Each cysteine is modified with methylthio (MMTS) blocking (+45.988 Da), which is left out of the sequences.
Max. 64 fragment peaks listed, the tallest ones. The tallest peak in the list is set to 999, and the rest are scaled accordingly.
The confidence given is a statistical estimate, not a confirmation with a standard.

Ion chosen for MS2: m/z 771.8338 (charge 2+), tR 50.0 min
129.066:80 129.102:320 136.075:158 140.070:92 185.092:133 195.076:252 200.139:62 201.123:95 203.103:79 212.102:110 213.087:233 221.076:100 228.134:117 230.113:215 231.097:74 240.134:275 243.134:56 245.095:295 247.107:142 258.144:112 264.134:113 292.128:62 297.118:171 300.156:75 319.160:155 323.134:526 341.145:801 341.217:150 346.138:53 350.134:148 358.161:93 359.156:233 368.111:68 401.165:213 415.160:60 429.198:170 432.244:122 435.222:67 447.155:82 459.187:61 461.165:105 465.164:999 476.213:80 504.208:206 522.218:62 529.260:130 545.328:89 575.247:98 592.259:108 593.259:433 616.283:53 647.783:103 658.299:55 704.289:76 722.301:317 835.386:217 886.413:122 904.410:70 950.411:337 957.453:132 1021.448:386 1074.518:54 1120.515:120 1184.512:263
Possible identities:
1) ETQYADIEKPM[+15.9949]SD [0.99]
Formula: C64H99N15O27S; Monoisotopic mass: 1541.6556 Da; Explained intensity: 71%; Bond coverage: 10 of 12; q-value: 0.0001; Protein: Delta(24)-sterol reductase (AXG93_3544s1030, A0A176VRE0); Neutral mass: 1541.653 Da
Annotated peaks:
221.08 y2
368.11 y3
465.16 y4
722.30 y6
835.39 y7
1021.45 y9
1184.51 y10
231.10 b2
359.16 b3
522.22 b4
593.26 b5
950.41 b8
401.17 y4-CH4SO
447.16 y4-H2O
529.26 y5-CH4SO
658.30 y6-CH4SO
704.29 y6-H2O
886.41 y8-CH4SO
957.45 y9-CH4SO
1120.52 y10-CH4SO
647.78 y11-H2O++
213.09 b2-H2O
341.15 b3-H2O
504.21 b4-H2O
575.25 b5-H2O
203.10 a2
212.10 internal-TQ-H2O
230.11 internal-TQ
240.13 internal-EK-H2O
243.13 internal-IE
245.10 internal-PM[+15.9949]
258.14 internal-EK
264.13 internal-QY-CO
292.13 internal-QY
300.16 internal-ADI
350.13 internal-YAD
358.16 internal-DIE
429.20 internal-ADIE
136.08 imm(Y)

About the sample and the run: The sample was taken from Marchantia polymorpha. Enzymatic digestion was performed using trypsin. The peptide ions were fragmented by HCD; the mass spectrometer was Orbitrap Exploris 480.